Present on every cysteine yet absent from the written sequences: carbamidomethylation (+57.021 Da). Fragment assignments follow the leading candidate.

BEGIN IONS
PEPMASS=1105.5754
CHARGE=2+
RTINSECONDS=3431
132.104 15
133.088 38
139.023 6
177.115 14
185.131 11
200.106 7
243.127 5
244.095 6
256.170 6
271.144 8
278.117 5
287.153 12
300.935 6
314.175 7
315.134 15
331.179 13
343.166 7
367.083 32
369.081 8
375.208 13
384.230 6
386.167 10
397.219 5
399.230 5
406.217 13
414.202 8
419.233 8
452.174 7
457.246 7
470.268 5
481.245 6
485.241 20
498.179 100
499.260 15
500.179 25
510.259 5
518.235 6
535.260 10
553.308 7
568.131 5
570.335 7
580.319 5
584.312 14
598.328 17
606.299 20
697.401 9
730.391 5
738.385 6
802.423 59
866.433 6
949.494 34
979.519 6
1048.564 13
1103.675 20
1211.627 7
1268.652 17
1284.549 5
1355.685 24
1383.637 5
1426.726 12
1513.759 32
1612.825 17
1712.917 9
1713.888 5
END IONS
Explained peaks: 406.217 -> y3; 535.260 -> y4; 606.299 -> y5; 802.423 -> y7; 949.494 -> y8; 1048.564 -> y9; 1211.627 -> y10; 1268.652 -> y11; 1355.685 -> y12; 1426.726 -> y13; 1513.759 -> y14; 1612.825 -> y15; 185.131 -> b2; 256.170 -> b3; 384.230 -> b4; 499.260 -> b5; 598.328 -> b6; 697.401 -> b7; 518.235 -> y4-NH3; 481.245 -> b5-H2O; 580.319 -> b6-H2O; 570.335 -> a6; 271.144 -> int. AAQ; 314.175 -> int. DVV; 315.134 -> int. AQD; 343.166 -> int. QDV; 414.202 -> int. AQDV
Possible sequences:
1. IAAQDVVSASGYVFPVAEMQK (99%)
PTMs: none | Calculated mass: 2209.1089 Da | Matched intensity: 46% | Bond coverage: 16 of 20 | From protein: Phosphate/phosphite/phosphonate ABC transporter substrate-binding protein (RAK27_02665, A0AAW9JMC6) | Residues: 161-181 | Order not shown by the fragments: I1-A2, P15-V16, M19-K21

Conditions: The enzyme used for digestion was trypsin. For these measurements the instrument was Q Exactive HF-X and fragmentation was done by HCD.